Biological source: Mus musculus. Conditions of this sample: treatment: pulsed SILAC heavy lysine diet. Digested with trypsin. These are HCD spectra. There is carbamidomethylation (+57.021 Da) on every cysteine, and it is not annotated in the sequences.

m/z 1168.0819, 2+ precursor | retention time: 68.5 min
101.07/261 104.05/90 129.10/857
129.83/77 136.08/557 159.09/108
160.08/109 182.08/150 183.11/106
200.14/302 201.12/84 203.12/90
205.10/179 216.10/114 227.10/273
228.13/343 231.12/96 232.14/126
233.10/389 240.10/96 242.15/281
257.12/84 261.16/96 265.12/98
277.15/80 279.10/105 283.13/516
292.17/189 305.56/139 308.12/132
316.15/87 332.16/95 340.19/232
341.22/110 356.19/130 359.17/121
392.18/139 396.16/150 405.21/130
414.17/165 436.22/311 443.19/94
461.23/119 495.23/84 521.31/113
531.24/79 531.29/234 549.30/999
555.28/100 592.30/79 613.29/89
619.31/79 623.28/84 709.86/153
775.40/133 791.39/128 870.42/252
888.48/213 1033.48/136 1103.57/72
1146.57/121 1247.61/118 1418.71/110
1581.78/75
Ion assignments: 549.30 [b5], 136.08 [Imm-Y], 283.13 [y2], 436.22 [b4], 101.07 [Imm-Q], 531.29 [b5-18], 340.19 [int. IPE], 888.48 [b8], 414.17 [y3], 709.86 [b13^2+], 182.08 [y1], 396.16 [y3-18], 392.18 [int. LDY], 775.40 [b7], 308.12 [b3], 405.21 [int. YIQ], 791.39 [b14^2+], 359.17 [int. QVM], 521.31 [a5], 1418.71 [b13], 341.22 [int. IQV], 555.28 [int. PELSQ], 265.12 [y2-18], 332.16 [int. VMT], 104.05 [Imm-M], 316.15 [int. SLD], 495.23 [y4-18], 623.28 [y5-18], 1581.78 [b14], 1103.57 [b10]
Leading candidate: SGYKIPELSQSLDYIQVMTY
Assignment confidence: secure
Lower-ranked matches: none
Mass error: +1.7 ppm
Cleavages seen: 11 of 19
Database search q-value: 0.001
Neutral mass: 2334.149 Da
Specificity: one end was not made by the enzyme
Residues whose order the peaks leave open: S1-Y3, P6-E7, S9-Q10, S11-D13, I15-V17